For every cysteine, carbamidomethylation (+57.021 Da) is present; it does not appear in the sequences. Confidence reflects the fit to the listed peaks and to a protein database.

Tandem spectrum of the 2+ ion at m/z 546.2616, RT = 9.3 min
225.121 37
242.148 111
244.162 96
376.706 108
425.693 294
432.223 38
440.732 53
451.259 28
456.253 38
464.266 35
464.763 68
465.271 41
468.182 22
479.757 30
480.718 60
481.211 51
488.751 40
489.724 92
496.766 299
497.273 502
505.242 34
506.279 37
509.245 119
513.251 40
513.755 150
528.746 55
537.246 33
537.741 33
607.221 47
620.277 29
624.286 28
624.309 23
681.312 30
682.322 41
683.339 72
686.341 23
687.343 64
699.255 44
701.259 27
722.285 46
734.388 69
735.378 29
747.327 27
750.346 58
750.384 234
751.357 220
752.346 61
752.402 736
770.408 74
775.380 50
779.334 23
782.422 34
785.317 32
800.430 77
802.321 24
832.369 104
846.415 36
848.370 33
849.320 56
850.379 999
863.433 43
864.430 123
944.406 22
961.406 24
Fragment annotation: 244.162 (y2) | 468.182 (y4) | 624.286 (y5) | 850.379 (y7) | 425.693 (y7^2) | 489.724 (y8^2) | 242.148 (b2) | 848.370 (b7) | 752.402 (y7-H3PO4) | 832.369 (y7-H2O) | 376.706 (y7-H3PO4^2) | 961.406 (y8-NH3) | 440.732 (y8-H3PO4^2) | 480.718 (y8-H2O^2) | 481.211 (y8-NH3^2) | 225.121 (b2-NH3) | 750.384 (b7-H3PO4) | 497.273 (precursor-H3PO4^2) | 607.221 (internal PERGS[Phospho])
Proposed peptide: LQPERGS[Phospho]PK 99%
Modifications: phosphorylation on S7
Molecular formula: C43H75N14O17P
Error: -7.9 ppm
Bonds covered: 5 of 8
Taxon: Homo sapiens
Observed mass: 1090.509 Da
Order taken from the database: P3-E4, G6-S7, P8-K9

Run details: The sample comes from Homo sapiens. Proteolysis: trypsin. The spectra were recorded on autoflex.